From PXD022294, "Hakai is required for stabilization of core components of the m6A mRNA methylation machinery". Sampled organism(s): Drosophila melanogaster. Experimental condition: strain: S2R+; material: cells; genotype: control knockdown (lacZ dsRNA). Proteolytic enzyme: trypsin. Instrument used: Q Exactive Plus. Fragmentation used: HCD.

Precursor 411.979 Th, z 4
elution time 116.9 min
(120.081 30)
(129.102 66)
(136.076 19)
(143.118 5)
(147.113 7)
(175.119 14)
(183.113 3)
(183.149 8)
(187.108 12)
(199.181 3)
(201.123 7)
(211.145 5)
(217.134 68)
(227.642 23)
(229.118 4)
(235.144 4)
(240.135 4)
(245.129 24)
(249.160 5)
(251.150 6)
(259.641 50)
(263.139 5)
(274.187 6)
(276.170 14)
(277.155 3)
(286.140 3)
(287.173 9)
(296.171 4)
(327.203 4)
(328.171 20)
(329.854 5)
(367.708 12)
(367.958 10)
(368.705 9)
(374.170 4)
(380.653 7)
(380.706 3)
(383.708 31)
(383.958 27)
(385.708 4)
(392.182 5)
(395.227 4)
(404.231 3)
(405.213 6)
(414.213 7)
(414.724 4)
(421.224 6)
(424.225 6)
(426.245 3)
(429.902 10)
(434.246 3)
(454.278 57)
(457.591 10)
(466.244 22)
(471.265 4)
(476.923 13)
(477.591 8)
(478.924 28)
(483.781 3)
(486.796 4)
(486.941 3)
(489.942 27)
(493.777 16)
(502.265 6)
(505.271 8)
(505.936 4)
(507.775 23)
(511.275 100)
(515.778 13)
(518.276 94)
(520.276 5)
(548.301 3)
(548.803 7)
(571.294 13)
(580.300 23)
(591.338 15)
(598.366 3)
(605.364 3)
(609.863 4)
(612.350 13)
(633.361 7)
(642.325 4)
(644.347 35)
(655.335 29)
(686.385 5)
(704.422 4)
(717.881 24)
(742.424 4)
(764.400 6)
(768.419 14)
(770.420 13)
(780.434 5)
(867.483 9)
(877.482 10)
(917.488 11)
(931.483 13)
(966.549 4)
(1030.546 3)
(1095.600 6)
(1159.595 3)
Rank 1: LPFKEVYLHPM[+15.9949]VR 99%
Mods: oxidation on M11
Bond coverage: 12 of 12
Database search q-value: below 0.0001
Fragment matches:
imm(F)	120.081
imm(Y)	136.076
y1	175.119
a2	183.149
int(EV-CO)	201.123
b2	211.145
int(PF-CO)	217.134
y4-CH4SO(2+)	227.642
int(EV)	229.118
b4-NH3(2+)	235.144
int(PF)	245.129
int(YL-CO)	249.160
int(LH)	251.150
y4(2+)	259.641
int(VY)	263.139
y2	274.187
int(FK)	276.170
int(YL)	277.155
y5-CH4SO(2+)	296.171
y5(2+)	328.171
int(EVY-H2O)	374.170
y12(4+)	383.708
y12(4+) 13C	383.958
int(EVY)	392.182
int(FKE)	405.213
int(YLH)	414.213
y3	421.224
y10(3+)	429.902
y7-CH4SO(2+)	434.246
y4-CH4SO	454.278
y7(2+)	466.244
y11(3+)	478.924
y8-CH4SO(2+)	483.781
int(PFKE)	502.265
y12(3+)	511.275
y8(2+)	515.778
y4	518.276
int(KEVY)	520.276
y9-CH4SO(2+)	548.301
y9-H2O(2+)	571.294
y9(2+)	580.300
y5-CH4SO	591.338
y10-CH4SO(2+)	612.350
y10(2+)	644.347
y5	655.335
y6-CH4SO	704.422
y11(2+)	717.881
int(PFKEVY)	764.400
y6	768.419
y7-CH4SO	867.483
b7	877.482
y7	931.483
y8-CH4SO	966.549
y8	1030.546
y9-CH4SO	1095.600
y9	1159.595